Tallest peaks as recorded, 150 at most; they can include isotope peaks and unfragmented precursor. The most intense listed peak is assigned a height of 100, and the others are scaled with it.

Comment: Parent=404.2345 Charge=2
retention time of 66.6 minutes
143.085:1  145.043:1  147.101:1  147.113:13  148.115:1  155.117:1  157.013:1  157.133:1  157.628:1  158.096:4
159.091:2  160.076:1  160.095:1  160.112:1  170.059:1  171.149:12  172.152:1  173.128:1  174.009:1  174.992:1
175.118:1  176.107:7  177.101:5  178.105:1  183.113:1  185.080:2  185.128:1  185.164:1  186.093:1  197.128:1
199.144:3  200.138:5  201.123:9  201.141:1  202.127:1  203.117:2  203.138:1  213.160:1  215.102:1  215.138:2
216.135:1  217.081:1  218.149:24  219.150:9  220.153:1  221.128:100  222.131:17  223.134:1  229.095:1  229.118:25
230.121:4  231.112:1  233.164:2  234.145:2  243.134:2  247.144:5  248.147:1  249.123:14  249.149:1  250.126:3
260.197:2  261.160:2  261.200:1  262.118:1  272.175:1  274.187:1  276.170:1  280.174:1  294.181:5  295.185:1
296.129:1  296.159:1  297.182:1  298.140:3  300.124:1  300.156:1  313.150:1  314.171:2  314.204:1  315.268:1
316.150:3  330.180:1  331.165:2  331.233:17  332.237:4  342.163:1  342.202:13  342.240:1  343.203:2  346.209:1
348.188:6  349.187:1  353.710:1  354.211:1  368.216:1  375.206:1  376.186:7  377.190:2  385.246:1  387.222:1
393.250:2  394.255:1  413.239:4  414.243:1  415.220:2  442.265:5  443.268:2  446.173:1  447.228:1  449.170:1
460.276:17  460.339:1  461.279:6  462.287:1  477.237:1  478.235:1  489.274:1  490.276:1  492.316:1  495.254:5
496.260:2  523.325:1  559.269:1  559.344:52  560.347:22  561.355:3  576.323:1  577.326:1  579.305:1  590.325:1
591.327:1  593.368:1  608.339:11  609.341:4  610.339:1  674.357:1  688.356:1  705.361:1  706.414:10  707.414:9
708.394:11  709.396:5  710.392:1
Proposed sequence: TFVEIAK (very strong)
PTMs: none
Chemical formula: C38H62N8O11
Calculated monoisotopic mass: 806.4538 Da
Mass error: +0.8 ppm
Share of listed intensity explained: 75%
From protein: Probable cytosol aminopeptidase (pepA, Q6MH10)
Order taken from the database: none
Assignments: 147.113: y1; 148.115: y1 isotope; 157.133: internal IA-28; 185.128: internal IA; 200.138: y2-18; 201.123: y2-17; 201.141: y2-18 isotope; 202.127: y2-17 isotope; 215.138: internal EI-28; 218.149: y2; 219.150: internal FV-28; 220.153: internal FV-28 isotope; 221.128: a2; 222.131: a2 isotope; 223.134: a2 2nd isotope; 229.118: internal VE; 230.121: internal VE isotope; 231.112: b2-18; 243.134: internal EI; 247.144: internal FV; 248.147: internal FV isotope; 249.123: b2; 250.126: b2 isotope; 280.174: y5(2+); 296.159: internal EIA-18; 314.171: internal EIA; 314.204: y3-17; 330.180: b3-18; 331.233: y3; 332.237: y3 isotope; 342.202: internal VEI; 343.203: internal VEI isotope; 348.188: b3; 353.710: y6(2+); 376.186: internal FVE; 377.190: internal FVE isotope; 413.239: internal VEIA; 414.243: internal VEIA isotope; 442.265: y4-18; 443.268: y4-18 isotope; 460.276: y4; 461.279: y4 isotope; 477.237: b4; 559.344: y5; 560.347: y5 isotope; 561.355: y5 2nd isotope; 706.414: y6; 707.414: y6 isotope

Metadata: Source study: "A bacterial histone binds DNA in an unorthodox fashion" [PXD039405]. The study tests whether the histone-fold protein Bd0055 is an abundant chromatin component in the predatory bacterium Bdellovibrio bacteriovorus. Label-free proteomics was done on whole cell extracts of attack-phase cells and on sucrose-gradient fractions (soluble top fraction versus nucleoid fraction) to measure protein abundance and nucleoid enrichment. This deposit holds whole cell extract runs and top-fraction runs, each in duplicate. Whole cell extracts or sucrose-gradient fractions digested with LysC/trypsin (iST PreOmics kit); nano-LC C18 with DMSO/formic acid gradients; data-dependent positive mode on Q Exactive (HCD) or LTQ Orbitrap Velos (CID); MaxQuant label-free quantification. Experimental condition: organism: Bdellovibrio bacteriovorus; material: cells; extract: whole cell extract; method: Q Exactive, HCD, 120 min gradient. Cleavage enzyme: trypsin. Fragmentation mode: HCD.